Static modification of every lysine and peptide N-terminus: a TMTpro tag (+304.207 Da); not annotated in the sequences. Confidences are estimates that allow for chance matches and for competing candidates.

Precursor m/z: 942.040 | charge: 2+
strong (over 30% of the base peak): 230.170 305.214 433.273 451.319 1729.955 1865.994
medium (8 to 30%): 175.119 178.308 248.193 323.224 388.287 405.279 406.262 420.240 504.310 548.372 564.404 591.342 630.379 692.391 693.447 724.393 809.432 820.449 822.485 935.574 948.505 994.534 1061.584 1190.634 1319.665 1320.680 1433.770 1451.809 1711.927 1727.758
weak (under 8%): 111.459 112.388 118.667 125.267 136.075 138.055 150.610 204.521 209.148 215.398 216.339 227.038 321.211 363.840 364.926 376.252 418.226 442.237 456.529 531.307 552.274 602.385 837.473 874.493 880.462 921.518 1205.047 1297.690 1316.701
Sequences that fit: {"QASTQQIEELK": 0.99}
Calculated monoisotopic mass: 1882.0657 Da; Protein match: Myosin-8 (Myh8, P13542); Location: 1309-1319; Observed mass: 1882.065 Da; Stretches of unproven order: none
Ion assignments:
451.319,y1
433.273,b1
305.214,cleaved tag
948.505,b6
564.404,y2
504.310,b2
591.342,b3
820.449,b5
1061.584,b7
693.447,y3
1190.634,b8
692.391,b4
822.485,y4
405.279,a1
1433.770,y10-NH3
935.574,y5
1319.665,b9

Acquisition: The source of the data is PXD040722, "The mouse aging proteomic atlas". This one is from Mus musculus. Sample details: strain: C57BL/6J; genotype: wild type; mixed in run: ages 6, 15, 24 and 30 months. Protein digestion was performed with trypsin. Recorded on Orbitrap Fusion Lumos.